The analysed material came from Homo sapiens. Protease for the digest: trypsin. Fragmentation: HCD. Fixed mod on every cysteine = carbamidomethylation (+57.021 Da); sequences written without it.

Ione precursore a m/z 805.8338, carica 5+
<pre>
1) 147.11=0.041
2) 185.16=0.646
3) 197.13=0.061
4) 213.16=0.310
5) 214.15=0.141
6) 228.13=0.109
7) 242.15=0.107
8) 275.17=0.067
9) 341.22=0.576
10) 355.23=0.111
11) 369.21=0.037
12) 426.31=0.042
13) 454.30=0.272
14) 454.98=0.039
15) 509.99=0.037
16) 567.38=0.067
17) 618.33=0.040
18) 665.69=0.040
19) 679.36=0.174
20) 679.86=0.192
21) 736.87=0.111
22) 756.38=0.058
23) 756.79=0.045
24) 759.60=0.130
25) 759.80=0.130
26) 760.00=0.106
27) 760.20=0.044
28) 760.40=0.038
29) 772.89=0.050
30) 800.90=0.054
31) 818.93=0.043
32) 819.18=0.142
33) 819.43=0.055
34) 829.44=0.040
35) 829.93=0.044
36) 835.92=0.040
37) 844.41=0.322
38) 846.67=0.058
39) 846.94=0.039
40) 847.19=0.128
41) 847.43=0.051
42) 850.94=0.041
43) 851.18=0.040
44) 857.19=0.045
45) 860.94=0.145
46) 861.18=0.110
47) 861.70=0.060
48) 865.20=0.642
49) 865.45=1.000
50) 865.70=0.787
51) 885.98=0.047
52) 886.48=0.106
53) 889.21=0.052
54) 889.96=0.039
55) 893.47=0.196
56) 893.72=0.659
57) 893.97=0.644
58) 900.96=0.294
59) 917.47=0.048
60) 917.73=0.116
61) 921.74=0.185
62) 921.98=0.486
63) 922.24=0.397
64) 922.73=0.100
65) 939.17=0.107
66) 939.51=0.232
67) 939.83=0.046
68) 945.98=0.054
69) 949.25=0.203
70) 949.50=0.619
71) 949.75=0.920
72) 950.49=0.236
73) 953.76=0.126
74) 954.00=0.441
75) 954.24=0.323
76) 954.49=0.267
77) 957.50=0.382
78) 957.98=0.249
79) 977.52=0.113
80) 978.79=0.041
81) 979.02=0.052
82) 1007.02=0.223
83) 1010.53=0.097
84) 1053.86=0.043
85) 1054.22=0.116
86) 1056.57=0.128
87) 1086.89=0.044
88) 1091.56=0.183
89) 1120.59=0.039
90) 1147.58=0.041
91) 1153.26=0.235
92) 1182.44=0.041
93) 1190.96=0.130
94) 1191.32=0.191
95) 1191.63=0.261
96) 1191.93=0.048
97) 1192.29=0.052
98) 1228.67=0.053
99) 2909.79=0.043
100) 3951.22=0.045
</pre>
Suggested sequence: IVQLLGQNEVDYRQKQVVILSQDSFYRVLTSEQK isolated at M+1
ID confidence: 0.75
Also possible: IVQLLGQN(deam)EVDYRQKQVVILSQDSFYRVLTSEQK, probability 0.05; something unlisted, probability 0.20
Fragment ions under the best match:
mz,ion
147.11,y1+
185.16,a2+
213.16,b2+
275.17,y2+
341.22,b3+
355.23,int. QLL
426.31,a4+
454.30,b4+
567.38,b5+
679.36,y11++
679.86,y11++ 13C
736.87,y12++
800.90,y13++
844.41,y14++
900.96,y15++
939.17,y23+++
957.50,y16++
977.52,y24+++
1007.02,y17++
1010.53,y25+++
1056.57,y18++
1091.56,y27+++
1120.59,y19++
1153.26,y29+++
1190.96,y30+++
1191.63,b11-H2O+